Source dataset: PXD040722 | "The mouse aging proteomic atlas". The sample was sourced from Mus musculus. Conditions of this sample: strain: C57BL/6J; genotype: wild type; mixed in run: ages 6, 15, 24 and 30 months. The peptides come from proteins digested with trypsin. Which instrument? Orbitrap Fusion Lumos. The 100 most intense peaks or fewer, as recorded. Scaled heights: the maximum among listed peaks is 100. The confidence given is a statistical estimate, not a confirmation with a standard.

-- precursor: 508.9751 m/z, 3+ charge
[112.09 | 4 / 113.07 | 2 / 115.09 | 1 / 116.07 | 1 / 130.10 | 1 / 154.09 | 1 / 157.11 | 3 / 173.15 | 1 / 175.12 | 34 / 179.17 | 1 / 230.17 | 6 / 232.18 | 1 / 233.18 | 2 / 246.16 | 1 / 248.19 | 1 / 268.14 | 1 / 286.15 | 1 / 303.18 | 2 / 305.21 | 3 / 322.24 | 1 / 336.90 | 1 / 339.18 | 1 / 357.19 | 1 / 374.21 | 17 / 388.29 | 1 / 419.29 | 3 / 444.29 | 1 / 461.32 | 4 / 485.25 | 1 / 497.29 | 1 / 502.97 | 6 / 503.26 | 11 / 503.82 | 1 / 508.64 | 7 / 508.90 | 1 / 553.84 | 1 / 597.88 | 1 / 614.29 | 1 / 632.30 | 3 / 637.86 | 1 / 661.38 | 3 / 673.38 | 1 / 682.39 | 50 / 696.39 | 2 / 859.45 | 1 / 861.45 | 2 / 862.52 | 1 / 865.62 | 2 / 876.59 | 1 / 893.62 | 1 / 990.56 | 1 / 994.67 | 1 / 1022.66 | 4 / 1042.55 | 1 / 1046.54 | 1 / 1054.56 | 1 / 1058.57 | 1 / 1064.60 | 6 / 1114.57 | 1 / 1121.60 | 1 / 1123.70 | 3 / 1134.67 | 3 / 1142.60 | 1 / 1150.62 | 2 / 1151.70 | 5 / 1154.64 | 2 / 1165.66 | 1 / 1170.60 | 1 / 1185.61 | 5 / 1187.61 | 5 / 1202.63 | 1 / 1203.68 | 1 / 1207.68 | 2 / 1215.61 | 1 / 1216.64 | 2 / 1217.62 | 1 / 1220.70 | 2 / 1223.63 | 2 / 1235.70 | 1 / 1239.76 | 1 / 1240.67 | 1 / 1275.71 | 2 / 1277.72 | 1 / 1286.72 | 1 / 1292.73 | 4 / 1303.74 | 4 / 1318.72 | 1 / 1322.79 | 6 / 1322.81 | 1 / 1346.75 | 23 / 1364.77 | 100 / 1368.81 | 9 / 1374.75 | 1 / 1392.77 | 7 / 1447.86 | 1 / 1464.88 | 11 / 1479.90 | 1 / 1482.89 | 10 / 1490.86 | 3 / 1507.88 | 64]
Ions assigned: 175.12 [y1]; 303.18 [y2]; 374.21 [y3]; 503.26 [y4]; 632.30 [y5]; 1064.60 [y6]; 461.32 [b1]; 893.62 [b2]; 1022.66 [b3]; 1151.70 [b4]; 157.11 [y1-H2O]; 286.15 [y2-NH3]; 357.19 [y3-NH3]; 485.25 [y4-H2O]; 614.29 [y5-H2O]; 876.59 [b2-NH3]; 1134.67 [b4-NH3]; 865.62 [a2]; 994.67 [a3]; 1123.70 [a4]; 502.97 [precursor-H2O+++]; 112.09 [imm. R-NH3]; 305.21 [intact tag]
Candidates, best first: {"[TMTpro]-RK[TMTpro]EEAQR": "secure"}
Formula: C52[13C]14H115N17[15N]4O19
Theoretical neutral mass: 1523.9029 Da
Explained intensity: 23%
Bond coverage: 6 of 6
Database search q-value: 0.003
From protein: UBX domain-containing protein 4 (Ubxn4, Q8VCH8)
Species: Mus musculus
Precursor neutral mass: 1523.903 Da
Order taken from the database: none